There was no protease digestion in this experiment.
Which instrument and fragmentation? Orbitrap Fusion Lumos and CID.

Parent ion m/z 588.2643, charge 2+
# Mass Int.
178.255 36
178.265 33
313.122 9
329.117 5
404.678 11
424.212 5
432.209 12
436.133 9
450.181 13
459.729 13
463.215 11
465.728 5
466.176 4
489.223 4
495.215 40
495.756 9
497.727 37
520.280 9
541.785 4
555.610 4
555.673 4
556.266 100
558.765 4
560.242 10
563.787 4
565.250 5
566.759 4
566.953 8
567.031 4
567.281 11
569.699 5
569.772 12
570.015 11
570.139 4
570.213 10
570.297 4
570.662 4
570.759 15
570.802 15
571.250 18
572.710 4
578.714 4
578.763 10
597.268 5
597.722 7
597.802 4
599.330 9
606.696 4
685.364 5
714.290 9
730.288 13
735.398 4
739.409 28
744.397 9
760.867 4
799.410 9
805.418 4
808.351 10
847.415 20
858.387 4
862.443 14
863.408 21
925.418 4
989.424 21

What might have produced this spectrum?
1. SVMKTYHM(+15.99)Y, 98%

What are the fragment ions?
y2 = 329.117, y3 = 466.176, y5 = 730.288, y6 = 858.387, y7 = 989.424, y7++ = 495.215, b7 = 847.415, b7++ = 424.212, b8++ = 497.727, y7-CH4SO++ = 463.215, parent-CH4SO++ = 556.266

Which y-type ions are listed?
y2, y3, y5, y6 and y7.

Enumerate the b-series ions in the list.
b7 and b8.

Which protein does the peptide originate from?
SLIT-ROBO Rho GTPase-activating protein 2 (SRGAP2, O75044), residues 162 to 170; number of other genes with the same peptide: 2.

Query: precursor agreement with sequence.
The calculated value is m/z 588.2648, and the resulting error is -0.9 ppm.